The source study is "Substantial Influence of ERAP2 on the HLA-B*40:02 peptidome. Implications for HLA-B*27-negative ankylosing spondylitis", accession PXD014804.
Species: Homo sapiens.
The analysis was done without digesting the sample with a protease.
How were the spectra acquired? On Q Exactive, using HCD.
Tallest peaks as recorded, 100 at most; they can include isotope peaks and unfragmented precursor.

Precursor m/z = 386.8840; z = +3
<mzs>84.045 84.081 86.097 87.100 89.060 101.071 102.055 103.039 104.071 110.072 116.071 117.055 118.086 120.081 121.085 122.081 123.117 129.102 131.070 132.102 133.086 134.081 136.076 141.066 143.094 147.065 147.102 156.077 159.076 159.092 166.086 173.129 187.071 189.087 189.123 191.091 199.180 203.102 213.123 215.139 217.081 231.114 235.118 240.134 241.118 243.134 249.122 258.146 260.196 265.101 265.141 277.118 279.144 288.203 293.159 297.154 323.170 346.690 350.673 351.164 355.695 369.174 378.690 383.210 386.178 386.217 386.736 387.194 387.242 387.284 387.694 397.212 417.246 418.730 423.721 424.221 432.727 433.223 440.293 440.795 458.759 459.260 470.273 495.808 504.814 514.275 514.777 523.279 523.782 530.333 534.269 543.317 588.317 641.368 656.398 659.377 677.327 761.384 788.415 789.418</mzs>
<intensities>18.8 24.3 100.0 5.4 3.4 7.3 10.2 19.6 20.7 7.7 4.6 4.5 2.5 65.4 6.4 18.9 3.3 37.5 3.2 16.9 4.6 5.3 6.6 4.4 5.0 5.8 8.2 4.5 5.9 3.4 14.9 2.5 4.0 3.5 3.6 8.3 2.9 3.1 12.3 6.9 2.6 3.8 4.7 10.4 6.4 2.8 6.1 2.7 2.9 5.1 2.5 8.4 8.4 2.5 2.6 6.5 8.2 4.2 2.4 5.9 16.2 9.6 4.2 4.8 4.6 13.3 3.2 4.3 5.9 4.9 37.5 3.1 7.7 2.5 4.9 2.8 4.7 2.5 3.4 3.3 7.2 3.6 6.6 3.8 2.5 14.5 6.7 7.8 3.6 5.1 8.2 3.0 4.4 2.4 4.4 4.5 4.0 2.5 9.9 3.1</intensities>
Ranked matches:
- LEKEELERL: near certain
Modified residues: none
Chemical formula: C50H87N13O18
Theoretical neutral mass: 1157.6292 Da
Error: +0.8 ppm
Share of listed intensity explained: 31%
Bond coverage: 8 of 8
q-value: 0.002
From protein: TGF-beta-activated kinase 1 and MAP3K7-binding protein 3 (TAB3, Q8N5C8)
Taxon: Homo sapiens
Order not shown by the fragments: none
Interpreted peaks:
132.102: y1
288.203: y2
417.246: y3
530.333: y4
659.377: y5
788.415: y6
458.759: y7++
523.279: y8++
243.134: b2
514.275: b8++
641.368: y5-H2O
215.139: a2
84.045: immonium E-H2O
84.081: immonium K-NH3
86.097: immonium L/I
102.055: immonium E
87.100: immonium L/I M+1
459.260: y7++ M+1
514.777: b8++ M+1
523.782: y8++ M+1
789.418: y6 M+1